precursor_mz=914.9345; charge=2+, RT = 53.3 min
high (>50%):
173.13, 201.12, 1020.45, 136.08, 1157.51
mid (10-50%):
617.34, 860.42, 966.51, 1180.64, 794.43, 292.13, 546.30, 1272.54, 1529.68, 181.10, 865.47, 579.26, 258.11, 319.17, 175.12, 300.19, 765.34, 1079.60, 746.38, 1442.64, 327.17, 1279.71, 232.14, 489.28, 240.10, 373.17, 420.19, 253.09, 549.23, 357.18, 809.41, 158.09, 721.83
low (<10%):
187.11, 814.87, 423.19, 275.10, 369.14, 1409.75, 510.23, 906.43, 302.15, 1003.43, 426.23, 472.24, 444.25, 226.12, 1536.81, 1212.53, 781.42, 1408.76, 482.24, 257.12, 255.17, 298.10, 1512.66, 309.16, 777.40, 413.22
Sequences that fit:
1. SLVSGLDHC(+57.02)NEAGGLSGR | 0.99
Elemental formula: C73H121N25O28S; Theoretical neutral mass: 1827.8534 Da; Explained intensity: 64%; Bond coverage: 15 of 17; Protein match: Dihydroorotate dehydrogenase (quinone) (pyrD, B4EVC3); Protein positions: 252-269; Order not shown by the fragments: S1-L2, G14-L15
Peak annotations: 158.09 is y1-17, 173.13 is a2, 175.12 is y1, 187.11 is int(VS), 201.12 is b2, 232.14 is y2, 240.10 is int(EAG-18), 253.09 is int(DH), 258.11 is int(EAG), 298.10 is int(HC(+57.02)), 300.19 is b3, 302.15 is y3-17, 319.17 is y3, 373.17 is int(SGLD), 426.23 is b5-18, 444.25 is b5, 489.28 is y5, 546.30 is y6, 579.26 is y11(2+), 617.34 is y7, 721.83 is y14(2+), 746.38 is y8, 765.34 is y15(2+), 781.42 is a8, 809.41 is b8, 814.87 is y16(2+), 860.42 is y9, 906.43 is precursor-17(2+), 1003.43 is y10-17, 1020.45 is y10, 1157.51 is y11, 1212.53 is b11, 1272.54 is y12, 1442.64 is y14, 1512.66 is y15-17, 1529.68 is y15

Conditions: The study covers Candida albicans and Proteus mirabilis HI4320. Sample conditions: strain: HI4320; medium: KBM cell culture medium; treatment: none (unconditioned medium); time: 5 h. The peptides result from digestion with trypsin. These spectra were measured on Q Exactive HF.